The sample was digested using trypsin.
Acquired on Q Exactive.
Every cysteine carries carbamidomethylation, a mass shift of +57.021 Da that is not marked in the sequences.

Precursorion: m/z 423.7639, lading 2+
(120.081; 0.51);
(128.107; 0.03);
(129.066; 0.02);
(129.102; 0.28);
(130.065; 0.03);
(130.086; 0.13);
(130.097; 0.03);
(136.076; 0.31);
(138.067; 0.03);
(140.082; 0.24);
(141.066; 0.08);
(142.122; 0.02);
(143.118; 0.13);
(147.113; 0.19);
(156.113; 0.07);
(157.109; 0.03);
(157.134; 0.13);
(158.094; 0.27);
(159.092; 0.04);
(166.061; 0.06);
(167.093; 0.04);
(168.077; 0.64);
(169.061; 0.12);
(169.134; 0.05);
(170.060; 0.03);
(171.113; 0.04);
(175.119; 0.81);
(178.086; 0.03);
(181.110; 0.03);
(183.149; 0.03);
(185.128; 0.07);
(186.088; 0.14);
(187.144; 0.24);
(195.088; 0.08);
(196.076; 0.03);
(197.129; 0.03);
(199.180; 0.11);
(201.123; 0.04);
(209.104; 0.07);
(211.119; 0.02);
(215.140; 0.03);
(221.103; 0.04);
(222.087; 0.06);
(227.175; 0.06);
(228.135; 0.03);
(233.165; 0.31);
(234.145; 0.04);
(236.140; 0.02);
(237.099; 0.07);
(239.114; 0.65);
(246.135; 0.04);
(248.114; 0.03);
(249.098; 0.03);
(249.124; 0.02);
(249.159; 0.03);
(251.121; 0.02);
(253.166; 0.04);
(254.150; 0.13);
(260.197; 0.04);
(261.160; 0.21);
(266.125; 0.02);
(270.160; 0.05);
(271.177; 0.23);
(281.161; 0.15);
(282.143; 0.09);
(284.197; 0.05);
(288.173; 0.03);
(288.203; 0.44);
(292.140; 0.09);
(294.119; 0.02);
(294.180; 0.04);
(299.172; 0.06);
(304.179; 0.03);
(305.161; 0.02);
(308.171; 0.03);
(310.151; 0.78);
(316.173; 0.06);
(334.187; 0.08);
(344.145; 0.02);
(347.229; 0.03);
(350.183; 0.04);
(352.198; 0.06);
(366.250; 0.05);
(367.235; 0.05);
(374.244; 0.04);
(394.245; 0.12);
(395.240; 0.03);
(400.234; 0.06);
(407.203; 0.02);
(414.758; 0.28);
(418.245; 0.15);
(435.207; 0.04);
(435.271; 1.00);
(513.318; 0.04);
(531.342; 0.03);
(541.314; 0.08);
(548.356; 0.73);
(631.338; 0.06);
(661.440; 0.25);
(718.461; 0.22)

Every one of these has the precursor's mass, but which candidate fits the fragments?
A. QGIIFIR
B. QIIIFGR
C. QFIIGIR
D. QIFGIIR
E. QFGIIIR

Choose A, QGIIFIR.

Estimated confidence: secure
Peak labels:
120.081  imm F
143.118  internal-GI-CO
157.109  y1-H2O
158.094  a2
168.077  b2-H2O
169.061  b2-NH3
171.113  internal-GI
175.119  y1
186.088  b2
199.180  internal-II-CO
227.175  internal-II
233.165  internal-IF-CO
261.160  internal-IF
271.177  a3
281.161  b3-H2O
282.143  b3-NH3
284.197  internal-GII
288.203  y2
299.172  b3
374.244  internal-IIF
394.245  b4-H2O
414.758  precursor-H2O++
418.245  y3-NH3
435.271  y3
541.314  b5-H2O
548.356  y4
661.440  y5
718.461  y6